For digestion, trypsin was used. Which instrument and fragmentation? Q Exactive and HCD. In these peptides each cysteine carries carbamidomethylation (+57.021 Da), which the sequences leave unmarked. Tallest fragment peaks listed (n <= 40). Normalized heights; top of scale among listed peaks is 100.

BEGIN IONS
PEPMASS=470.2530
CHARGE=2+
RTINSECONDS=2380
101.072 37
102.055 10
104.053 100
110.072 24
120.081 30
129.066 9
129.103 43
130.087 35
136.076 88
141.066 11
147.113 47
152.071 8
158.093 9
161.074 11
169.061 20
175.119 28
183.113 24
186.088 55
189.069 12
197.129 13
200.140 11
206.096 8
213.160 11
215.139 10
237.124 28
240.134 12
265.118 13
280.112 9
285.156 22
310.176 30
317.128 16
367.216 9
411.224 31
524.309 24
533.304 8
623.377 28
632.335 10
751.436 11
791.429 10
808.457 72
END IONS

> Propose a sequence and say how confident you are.
MGQVLTYK (0.99)

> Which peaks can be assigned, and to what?
  104.053 imm. M
  136.076 imm. Y
  808.457 y7
  186.088 internal GQ
  147.113 y1
  129.103 y1-H2O
  101.072 imm. Q
  130.087 y1-NH3
  411.224 y3
  310.176 y2
  623.377 y5
  237.124 internal TY-CO
  524.309 y4
  285.156 internal GQV
  317.128 b3
  197.129 internal LT-H2O
  265.118 internal TY
  189.069 b2
  213.160 internal VL
  161.074 a2
  751.436 y6
  215.139 internal LT
  791.429 y7-NH3
  158.093 internal GQ-CO
  367.216 y6-H2O 2+

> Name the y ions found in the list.
y1, y2, y3, y4, y5, y6 and y7.

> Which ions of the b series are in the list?
b2 and b3.